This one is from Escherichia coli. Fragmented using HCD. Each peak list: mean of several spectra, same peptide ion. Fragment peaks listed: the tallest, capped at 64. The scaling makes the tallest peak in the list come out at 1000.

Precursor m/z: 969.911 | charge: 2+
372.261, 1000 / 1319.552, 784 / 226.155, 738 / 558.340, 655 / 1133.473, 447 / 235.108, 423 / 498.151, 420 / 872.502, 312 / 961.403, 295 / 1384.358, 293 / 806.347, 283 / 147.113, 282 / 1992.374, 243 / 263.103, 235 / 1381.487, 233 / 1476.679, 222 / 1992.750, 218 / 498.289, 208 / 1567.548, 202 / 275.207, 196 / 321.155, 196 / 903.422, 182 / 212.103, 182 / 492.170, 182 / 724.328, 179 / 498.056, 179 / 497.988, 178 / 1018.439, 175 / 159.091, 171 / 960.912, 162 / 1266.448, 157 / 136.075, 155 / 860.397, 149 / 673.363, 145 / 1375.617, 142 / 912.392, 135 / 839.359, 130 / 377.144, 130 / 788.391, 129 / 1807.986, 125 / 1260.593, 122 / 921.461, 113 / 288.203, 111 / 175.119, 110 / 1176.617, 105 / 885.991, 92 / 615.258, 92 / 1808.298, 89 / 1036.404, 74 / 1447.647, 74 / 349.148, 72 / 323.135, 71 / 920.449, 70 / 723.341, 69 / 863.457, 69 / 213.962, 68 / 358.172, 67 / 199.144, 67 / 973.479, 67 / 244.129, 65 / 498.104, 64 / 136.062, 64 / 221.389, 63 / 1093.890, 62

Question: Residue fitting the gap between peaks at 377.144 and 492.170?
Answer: Here the gap is 115.026, a match for aspartate (D) with its residue mass of 115.027.

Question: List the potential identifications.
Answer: DFNDKWDDDDDWPKK 99%

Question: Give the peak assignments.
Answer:
y1 147.11
imm W 159.09
PK internal 226.16
a2 235.11
DK internal 244.13
b2 263.10
y2 275.21
a3 349.15
NDK internal 358.17
y3 372.26
b3 377.14
b4 492.17
y4 558.34
y5 673.36
y11 2+ 724.33
y6 788.39
b6 806.35
y7 903.42
y14 2+ 912.39
p-H2O 2+ 960.91
p-NH3 2+ 961.40
y8 1018.44
b8 1036.40
y9 1133.47
b10 1266.45
y10 1319.55
b11 1381.49
y11 1447.65
b12 1567.55

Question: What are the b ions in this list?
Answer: b2, b3, b4, b6, b8, b10, b11 and b12.

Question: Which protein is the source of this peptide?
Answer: UPF0370 protein YpfN (ypfN, Q2EET2), residues 47 to 61.